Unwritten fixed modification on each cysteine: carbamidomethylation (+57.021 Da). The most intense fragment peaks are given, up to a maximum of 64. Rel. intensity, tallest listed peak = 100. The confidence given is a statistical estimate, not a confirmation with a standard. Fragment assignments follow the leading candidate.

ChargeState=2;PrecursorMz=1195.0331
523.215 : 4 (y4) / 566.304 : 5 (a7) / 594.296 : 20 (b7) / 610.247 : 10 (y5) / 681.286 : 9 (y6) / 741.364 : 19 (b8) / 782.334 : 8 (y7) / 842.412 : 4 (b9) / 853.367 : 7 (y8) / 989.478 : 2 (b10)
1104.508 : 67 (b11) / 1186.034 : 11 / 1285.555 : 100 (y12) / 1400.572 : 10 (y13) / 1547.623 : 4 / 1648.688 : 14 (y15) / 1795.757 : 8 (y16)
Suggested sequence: GLGATGHFTFDPGFMATASCESK
Conf.: good, 90%
Modified residues: only the fixed ones | Elemental formula: C104H153N27O34S2 | Cleavages seen: 10 of 22 | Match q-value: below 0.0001 | From protein: Citrate synthase (gltA, Q88FA4) | Position in protein: 34-56 | Organism: Pseudomonas putida

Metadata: The analysed material came from Pseudomonas putida KT2440. The proteins had been digested by trypsin. MS used: LTQ Orbitrap XL.